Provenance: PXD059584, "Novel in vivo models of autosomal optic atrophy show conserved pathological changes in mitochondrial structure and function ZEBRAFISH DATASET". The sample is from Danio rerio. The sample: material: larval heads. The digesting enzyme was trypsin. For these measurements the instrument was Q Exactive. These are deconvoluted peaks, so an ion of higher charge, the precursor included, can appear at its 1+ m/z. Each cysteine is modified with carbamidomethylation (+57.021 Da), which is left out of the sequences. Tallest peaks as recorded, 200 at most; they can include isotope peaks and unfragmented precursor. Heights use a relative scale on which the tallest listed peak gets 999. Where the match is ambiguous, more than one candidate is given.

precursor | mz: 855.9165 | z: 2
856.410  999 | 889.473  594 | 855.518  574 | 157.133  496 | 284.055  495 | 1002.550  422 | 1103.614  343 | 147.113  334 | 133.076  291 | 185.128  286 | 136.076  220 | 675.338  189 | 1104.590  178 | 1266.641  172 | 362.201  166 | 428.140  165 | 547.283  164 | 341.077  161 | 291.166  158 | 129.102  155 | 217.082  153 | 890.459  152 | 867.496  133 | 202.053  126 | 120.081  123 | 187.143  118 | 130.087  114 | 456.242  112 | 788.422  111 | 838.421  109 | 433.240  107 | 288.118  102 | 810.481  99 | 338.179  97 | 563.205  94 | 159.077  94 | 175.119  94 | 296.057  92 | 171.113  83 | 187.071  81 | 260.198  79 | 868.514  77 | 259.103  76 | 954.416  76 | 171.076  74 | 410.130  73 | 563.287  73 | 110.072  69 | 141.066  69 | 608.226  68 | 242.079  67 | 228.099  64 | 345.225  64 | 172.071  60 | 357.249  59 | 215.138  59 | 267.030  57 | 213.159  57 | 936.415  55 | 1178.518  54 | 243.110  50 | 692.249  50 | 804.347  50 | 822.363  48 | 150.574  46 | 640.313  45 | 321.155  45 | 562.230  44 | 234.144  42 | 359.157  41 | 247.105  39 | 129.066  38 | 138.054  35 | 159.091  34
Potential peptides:
  ADSGNYTITIQNAAGSK | very strong
Mods: none | Theoretical neutral mass: 1709.8220 Da | Species: Danio rerio | Precursor neutral mass: 1709.818 Da | Order not shown by the fragments: A1-D2, S3-Y6
Annotated peaks:
y1: 147.113
y2: 234.144
y3: 291.166
y4: 362.201
y5: 433.240
y6: 547.283
y7: 675.338
y8: 788.422
y9: 889.473
y10: 1002.550
y11: 1103.614
b2: 187.071
b6: 608.226
b8: 822.363
y1-H2O: 129.102
y1-NH3: 130.087
b5-NH3: 428.140
b7-NH3: 692.249
b8-H2O: 804.347
a2: 159.077
int(SGN): 259.103
immonium Y: 136.076